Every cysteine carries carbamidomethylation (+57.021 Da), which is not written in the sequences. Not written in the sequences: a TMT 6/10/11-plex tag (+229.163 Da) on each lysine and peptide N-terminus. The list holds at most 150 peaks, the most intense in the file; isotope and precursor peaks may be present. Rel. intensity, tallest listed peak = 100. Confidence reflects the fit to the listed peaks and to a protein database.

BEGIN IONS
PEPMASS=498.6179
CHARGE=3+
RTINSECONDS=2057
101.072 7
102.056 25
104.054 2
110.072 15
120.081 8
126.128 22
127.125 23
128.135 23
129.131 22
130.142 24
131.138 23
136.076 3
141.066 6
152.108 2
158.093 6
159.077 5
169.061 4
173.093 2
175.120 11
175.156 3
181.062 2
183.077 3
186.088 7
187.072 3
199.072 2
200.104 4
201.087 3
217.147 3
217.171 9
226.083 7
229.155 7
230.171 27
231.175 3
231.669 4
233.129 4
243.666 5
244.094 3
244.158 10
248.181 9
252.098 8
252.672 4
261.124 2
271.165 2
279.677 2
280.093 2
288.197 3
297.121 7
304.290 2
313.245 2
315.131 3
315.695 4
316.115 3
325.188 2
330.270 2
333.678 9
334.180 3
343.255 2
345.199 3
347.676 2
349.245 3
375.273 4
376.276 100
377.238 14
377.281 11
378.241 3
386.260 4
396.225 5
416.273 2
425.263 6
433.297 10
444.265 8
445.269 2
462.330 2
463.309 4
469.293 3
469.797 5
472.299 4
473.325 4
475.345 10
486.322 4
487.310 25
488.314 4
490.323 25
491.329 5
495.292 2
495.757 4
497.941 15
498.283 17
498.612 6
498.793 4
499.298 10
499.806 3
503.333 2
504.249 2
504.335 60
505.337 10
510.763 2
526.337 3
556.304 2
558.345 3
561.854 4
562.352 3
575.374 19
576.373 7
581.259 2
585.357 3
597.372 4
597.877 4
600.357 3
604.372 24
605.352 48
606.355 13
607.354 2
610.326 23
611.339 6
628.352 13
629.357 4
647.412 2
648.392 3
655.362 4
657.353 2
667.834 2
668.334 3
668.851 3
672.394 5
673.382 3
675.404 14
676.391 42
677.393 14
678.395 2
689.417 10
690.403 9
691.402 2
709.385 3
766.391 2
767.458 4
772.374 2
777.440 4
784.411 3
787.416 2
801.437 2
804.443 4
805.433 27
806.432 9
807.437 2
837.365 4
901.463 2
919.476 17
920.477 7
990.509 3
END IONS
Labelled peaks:
101.072: Imm-Q
102.056: Imm-E
120.081: Imm-F
126.128: tag reporter
127.125: tag reporter
128.135: tag reporter
129.131: tag reporter
130.142: tag reporter
131.138: tag reporter
158.093: NA-CO internal
159.077: N(deam)A-CO internal
173.093: AE-CO internal
183.077: AE-H2O internal
186.088: NA internal
187.072: N(deam)A internal
200.104: AQ internal
201.087: AE internal
226.083: EN-H2O internal
230.171: intact tag
231.175: intact tag 13C
244.094: EN internal
244.158: y2-NH3^2+
252.672: y2^2+
279.677: y3-NH3^2+
297.121: AEN-H2O internal
315.131: AEN internal
316.115: N(deam)AE internal
349.245: a1
376.276: y1
377.238: b1
377.281: y1 13C
378.241: b1 13C
462.330: a2
487.310: y2-NH3
488.314: y2-NH3 13C
490.323: b2
491.329: b2 13C
504.335: y2
505.337: y2 13C
558.345: y3-NH3
575.374: y3
576.373: y3 13C
605.352: b3
606.355: b3 13C
607.354: b3 13C2
648.392: a4
672.394: y4-NH3
676.391: b4
677.393: b4 13C
678.395: b4 13C2
689.417: y4
777.440: a5
787.416: b5-H2O
801.437: y5-NH3
805.433: b5
806.432: b5 13C
807.437: b5 13C2
901.463: b6-H2O
919.476: b6
920.477: b6 13C
990.509: b7
Sequence: FLN(deam)AENAQK - 0.90 / FLNAEN(deam)AQK - 0.05
Calculated mass: 1492.8291 Da
Share of listed intensity explained: 64%
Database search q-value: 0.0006

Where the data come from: The sample originates from Rattus norvegicus. Sample details: material: adenohypophysis; multiplexed conditions: negative control and GnRH (gonadorelin) treated. enzyme=trypsin. Run on Q Exactive HF, fragmented with HCD.